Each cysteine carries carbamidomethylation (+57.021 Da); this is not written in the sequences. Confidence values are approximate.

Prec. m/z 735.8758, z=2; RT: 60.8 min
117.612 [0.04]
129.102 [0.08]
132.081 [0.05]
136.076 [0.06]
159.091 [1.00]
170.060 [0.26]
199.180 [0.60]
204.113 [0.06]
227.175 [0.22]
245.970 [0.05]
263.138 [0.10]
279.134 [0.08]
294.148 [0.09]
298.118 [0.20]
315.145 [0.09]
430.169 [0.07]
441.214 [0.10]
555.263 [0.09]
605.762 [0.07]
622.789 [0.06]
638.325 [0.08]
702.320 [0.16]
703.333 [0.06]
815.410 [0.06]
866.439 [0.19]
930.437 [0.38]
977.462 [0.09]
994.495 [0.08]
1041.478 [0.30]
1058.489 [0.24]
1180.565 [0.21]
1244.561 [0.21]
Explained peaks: y2 +M(+15.99)K 294.15, y3 +F 441.21, y4 +N 555.26, y5 +F 702.32, y6 +L 815.41, y7 +D 930.44, y8 +Q 1058.49, y9 +W 1244.56, y9 2+ 622.79, b2 +LL 227.18, y1-H2O 129.10, y7-CH4SO 866.44, y8-CH4SO 994.50, y8-NH3 1041.48, b5-H2O 638.33, a2 199.18, internal WQ 315.15, internal WQD 430.17, Imm-W 159.09
ID: LLWQDLFNFM(+15.99)K
Estimated probability: 0.99
Other possibilities: none
PTMs: oxidation on M10
Monoisotopic mass: 1469.7377 Da
Precursor mass error: -0.4 ppm
Explained intensity: 76%
Order not fixed by the main ion series: M10-K11

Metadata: The sample comes from Nezara viridula. Recorded for this sample: material: salivary glands; sex and stage: mature female; extract: soluble protein extract, trypsin digest. The protease here was trypsin. The spectra were recorded on Q Exactive Plus.